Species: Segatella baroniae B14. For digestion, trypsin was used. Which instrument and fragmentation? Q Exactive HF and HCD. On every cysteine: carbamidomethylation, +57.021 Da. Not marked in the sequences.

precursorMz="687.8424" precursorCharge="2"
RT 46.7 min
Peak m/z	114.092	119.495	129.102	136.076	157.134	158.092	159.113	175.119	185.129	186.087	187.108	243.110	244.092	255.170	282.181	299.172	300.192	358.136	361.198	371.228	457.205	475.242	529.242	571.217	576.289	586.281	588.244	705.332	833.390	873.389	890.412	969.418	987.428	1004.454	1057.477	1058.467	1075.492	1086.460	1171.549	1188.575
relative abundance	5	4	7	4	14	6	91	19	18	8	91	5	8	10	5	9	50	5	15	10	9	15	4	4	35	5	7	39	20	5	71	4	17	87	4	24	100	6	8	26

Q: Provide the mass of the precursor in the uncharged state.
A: Neutral mass = 2 × (m/z − 1.00728) = 1373.670 Da.

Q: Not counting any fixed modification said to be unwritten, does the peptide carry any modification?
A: No.

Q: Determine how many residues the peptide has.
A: Residues: 12.

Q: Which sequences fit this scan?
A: SVIANGQETNWR
How sure: very high, 99%
Close rivals: nothing close

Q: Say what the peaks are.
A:
mz,ion
157.134,int. IA-CO
158.092,y1-NH3
159.113,a2
175.119,y1
185.129,int. IA
186.087,int. AN
187.108,b2
243.110,int. ANG
282.181,b3-H2O
299.172,int. IAN
300.192,b3
361.198,y2
371.228,b4
475.242,y3
529.242,y9-H2O++
576.289,y4
586.281,y10-NH3++
705.332,y5
833.390,y6
873.389,y7-NH3
890.412,y7
987.428,y8-NH3
1004.454,y8
1057.477,y9-H2O
1058.467,y9-NH3
1075.492,y9
1171.549,y10-NH3
1188.575,y10

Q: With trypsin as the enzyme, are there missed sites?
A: No.

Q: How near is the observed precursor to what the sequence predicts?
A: Theoretical m/z = 687.8417, thus error = +1.1 ppm.

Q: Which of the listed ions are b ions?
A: b2, b3 and b4.